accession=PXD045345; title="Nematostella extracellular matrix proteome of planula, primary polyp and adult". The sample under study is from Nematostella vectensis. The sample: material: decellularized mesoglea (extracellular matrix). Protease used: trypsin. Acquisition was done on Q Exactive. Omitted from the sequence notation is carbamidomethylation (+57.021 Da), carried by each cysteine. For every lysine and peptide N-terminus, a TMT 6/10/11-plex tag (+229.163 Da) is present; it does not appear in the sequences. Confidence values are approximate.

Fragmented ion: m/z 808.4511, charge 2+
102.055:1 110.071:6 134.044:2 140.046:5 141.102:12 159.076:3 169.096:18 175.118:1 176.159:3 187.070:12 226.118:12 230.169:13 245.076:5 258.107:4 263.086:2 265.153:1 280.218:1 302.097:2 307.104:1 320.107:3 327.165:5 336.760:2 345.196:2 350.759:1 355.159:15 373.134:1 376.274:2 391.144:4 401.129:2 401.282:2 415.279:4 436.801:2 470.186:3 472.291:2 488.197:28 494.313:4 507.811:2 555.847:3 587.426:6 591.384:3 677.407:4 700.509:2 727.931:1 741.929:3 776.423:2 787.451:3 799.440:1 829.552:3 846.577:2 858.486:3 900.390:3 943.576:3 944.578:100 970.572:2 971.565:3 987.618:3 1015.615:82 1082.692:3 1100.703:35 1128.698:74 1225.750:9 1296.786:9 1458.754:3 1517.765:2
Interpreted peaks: 944.578 = b4; 1015.615 = b5; 1128.698 = b6; 1100.703 = a6; 488.197 = y5; 169.096 = PA internal; 355.159 = PAGE internal; 230.169 = tag ion; 141.102 = PA-CO internal; 187.070 = DA internal; 226.118 = PAG internal; 1225.750 = b7; 1296.786 = b8; 587.426 = b1; 245.076 = y2-H2O; 258.107 = AGE internal; 677.407 = b9++; 391.144 = y4; 159.076 = DA-CO internal; 470.186 = y5-H2O; 829.552 = b3; 320.107 = y3; 987.618 = a5; 741.929 = b10++; 555.847 = b6-H2O++; 700.509 = b2; 263.086 = y2; 302.097 = y3-H2O; 134.044 = y1; 373.134 = y4-H2O; 102.055 = immonium E; 799.440 = prec-H2O++
Best candidate: KLEDALPAGED
P(correct): 99%
Chemical formula: C65[13C]8H120N14[15N]2O24
Monoisotopic mass: 1614.8870 Da
Mass error: +0.4 ppm
Intensity explained: 85%
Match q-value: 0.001
Organism: Nematostella vectensis
Precursor neutral mass: 1614.888 Da
Order not shown by the fragments: none